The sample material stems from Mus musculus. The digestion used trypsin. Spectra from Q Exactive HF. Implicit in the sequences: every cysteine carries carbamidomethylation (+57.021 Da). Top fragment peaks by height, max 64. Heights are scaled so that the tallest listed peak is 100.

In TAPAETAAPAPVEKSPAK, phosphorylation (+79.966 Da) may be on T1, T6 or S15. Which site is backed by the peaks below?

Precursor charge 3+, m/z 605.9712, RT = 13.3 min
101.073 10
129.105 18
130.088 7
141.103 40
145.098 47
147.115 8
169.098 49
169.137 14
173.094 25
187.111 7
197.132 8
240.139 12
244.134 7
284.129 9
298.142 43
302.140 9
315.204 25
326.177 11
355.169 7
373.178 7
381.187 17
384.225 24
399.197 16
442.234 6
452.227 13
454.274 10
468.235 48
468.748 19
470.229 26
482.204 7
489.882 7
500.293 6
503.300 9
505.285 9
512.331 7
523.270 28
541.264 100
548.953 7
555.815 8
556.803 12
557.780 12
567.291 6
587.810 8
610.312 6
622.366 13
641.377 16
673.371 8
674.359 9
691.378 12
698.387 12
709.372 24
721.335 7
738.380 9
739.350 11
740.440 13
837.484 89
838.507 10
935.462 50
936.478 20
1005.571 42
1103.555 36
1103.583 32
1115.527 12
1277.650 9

Looking at y8++ at 468.235, y8 at 935.462 and y10 at 1103.555, the match is with S15, not with T6. S15, not T1, is consistent with y8++ at 468.235, y8 at 935.462 and y10 at 1103.555. The site is S15, that is, TAPAETAAPAPVEKS[Phospho]PAK.

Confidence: 99%
Peak assignments: 541.26 internal PAETAA, 837.48 y8-H3PO4, 935.46 y8, 468.24 y8++, 145.10 a2, 298.14 internal PAE, 1005.57 y10-H3PO4, 1103.56 y10, 470.23 b5, 315.20 y3, 173.09 b2, 384.23 y4-H3PO4, 641.38 y6-H3PO4, 740.44 y7-H3PO4, 739.35 y6, 503.30 y10-H3PO4++, 147.12 y1, 587.81 y11++, 721.34 y6-H2O, 130.09 y1-NH3, 482.20 y4, 512.33 y5-H3PO4, 442.23 a5